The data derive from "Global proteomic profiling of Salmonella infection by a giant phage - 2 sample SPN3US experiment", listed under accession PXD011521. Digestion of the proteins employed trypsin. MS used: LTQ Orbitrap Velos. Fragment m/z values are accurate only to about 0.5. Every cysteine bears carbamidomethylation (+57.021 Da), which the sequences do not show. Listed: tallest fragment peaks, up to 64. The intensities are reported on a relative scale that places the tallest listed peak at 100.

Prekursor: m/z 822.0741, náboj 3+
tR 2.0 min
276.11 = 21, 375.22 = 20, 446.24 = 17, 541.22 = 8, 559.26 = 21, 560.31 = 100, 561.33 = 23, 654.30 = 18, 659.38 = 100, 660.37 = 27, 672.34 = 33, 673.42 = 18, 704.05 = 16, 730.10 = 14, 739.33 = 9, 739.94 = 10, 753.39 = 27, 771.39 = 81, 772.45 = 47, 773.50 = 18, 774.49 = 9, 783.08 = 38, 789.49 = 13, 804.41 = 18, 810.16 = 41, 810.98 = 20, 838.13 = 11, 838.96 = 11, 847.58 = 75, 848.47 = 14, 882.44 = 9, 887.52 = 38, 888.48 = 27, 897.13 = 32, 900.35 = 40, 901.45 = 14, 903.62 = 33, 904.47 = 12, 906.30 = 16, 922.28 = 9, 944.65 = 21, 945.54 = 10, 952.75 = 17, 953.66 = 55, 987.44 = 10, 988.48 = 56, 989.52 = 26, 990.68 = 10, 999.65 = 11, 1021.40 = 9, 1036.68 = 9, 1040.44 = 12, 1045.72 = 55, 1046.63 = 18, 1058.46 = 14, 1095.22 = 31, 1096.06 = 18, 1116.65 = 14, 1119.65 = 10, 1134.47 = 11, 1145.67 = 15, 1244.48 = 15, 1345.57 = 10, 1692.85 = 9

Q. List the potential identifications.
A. VDTGSVLVESAGETMTDIVNAVTR
Certainty: 99%

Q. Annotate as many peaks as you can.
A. 560.31 -> y5, 659.38 -> y6, 771.39 -> b8, 847.58 -> y16(2+), 988.48 -> y9, 1045.72 -> b21(2+), 953.66 -> y18(2+), 772.45 -> y7, 900.35 -> b9, 887.52 -> y8, 783.08 -> y15(2+), 903.62 -> b18(2+), 672.34 -> b7, 897.13 -> y17(2+), 1095.22 -> b22(2+), 888.48 -> y8+i, 660.37 -> y6+i, 753.39 -> b8-18, 989.52 -> y9+i, 561.33 -> y5+i, 559.26 -> b6, 276.11 -> y2, 375.22 -> y3, 773.50 -> y7+i, 654.30 -> b7-18, 446.24 -> y4, 704.05 -> y13(2+), 1244.48 -> b13, 1145.67 -> b23(2+), 901.45 -> b9+i, 1116.65 -> y22-18(2+), 1058.46 -> b11, 789.49 -> b16(2+), 1040.44 -> b11-18, 987.44 -> b10, 1119.65 -> y10, 1345.57 -> b14, 1036.68 -> b21-18(2+), 1692.85 -> b17, 882.44 -> b9-18, 739.33 -> y14(2+) or b15(2+), 541.22 -> b6-18

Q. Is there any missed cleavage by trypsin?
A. Zero.

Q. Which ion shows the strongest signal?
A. m/z: 560.31 | Ion: y5 | Description: the last 5 residues (NAVTR), charge 1+

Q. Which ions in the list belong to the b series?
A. b6, b7, b8, b9, b10, b11, b13, b14, b16, b17, b18, b21, b22 and b23.